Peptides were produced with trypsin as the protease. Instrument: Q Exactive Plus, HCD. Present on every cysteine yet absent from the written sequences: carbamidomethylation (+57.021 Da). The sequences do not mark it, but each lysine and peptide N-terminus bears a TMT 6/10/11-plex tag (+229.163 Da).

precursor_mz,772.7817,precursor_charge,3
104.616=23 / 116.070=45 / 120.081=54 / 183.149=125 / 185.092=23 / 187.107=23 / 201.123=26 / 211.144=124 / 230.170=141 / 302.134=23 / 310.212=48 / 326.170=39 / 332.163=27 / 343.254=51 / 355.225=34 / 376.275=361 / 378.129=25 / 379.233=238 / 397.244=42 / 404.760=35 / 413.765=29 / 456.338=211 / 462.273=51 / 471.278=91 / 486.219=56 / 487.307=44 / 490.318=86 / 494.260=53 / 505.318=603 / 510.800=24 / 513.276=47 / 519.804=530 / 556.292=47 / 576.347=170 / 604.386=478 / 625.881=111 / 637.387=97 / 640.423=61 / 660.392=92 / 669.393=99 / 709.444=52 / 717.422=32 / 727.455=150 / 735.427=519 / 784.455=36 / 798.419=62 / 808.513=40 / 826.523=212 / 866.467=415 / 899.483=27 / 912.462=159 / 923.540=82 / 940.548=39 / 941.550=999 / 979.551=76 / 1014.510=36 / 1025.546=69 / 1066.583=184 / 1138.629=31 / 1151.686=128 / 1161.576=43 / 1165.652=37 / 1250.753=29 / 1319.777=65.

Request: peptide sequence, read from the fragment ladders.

Precursor record: m/z 772.7817 | charge 3+ | neutral mass 2315.323 Da.

Beginning at water plus a proton (19.018), read the y ions from the C-terminus:
y1 376.275: +357.257 = K(+229.16)
y2 505.318: +129.043 = E
y3 604.386: +99.068 = V
y4 735.427: +131.041 = M
y5 866.467: +131.040 = M
y6 979.551: +113.084 = L/I
y7 1066.583: +87.032 = S
y8 1165.652: +99.069 = V
Taking the last y ion from MH+ leaves 1150.68 = an unresolved gap

b series, read from the N-terminus, beginning at a proton (1.007):
b1 343.254: +342.247 = L/I with the terminal +229.16
b2 456.338: +113.084 = L/I
b4 640.423: +184.085 = perhaps P + S (order unknown)
b5 727.455: +87.032 = S
b6 826.523: +99.068 = V
b7 941.550: +115.027 = D
b9 1151.686: +210.136 = perhaps L/I + P (order unknown)
b10 1250.753: +99.067 = V

These singly charged ions give only part of the sequence: LL{184.085}SVD{210.136}VSLMMVEK. L is written for L/I.

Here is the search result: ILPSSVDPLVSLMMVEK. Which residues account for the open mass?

PS weighs 184.085, for the gap of 184.085.
PL weighs 210.137, for the gap of 210.136.
Calculated mass 2315.325 Da; observed 2315.323 Da.

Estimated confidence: almost certain
What each peak is: 183.15 [int. LP-CO]; 185.09 [int. PS]; 187.11 [int. SV]; 201.12 [int. SL]; 211.14 [int. LP]; 230.17 [cleaved tag]; 302.13 [int. SVD]; 310.21 [int. PLV]; 326.17 [int. DPL]; 332.16 [int. SLM]; 343.25 [b1]; 376.28 [y1]; 397.24 [int. PLVS]; 456.34 [b2]; 486.22 [int. PSSVD]; 487.31 [y2-H2O]; 505.32 [y2]; 604.39 [y3]; 640.42 [b4]; 709.44 [b5-H2O]; 717.42 [y4-H2O]; 727.46 [b5]; 735.43 [y4]; 808.51 [b6-H2O]; 826.52 [b6]; 866.47 [y5]; 923.54 [b7-H2O]; 941.55 [b7]; 979.55 [y6]; 1066.58 [y7]; 1151.69 [b9]; 1165.65 [y8]; 1250.75 [b10]; 1319.78 [b11-H2O]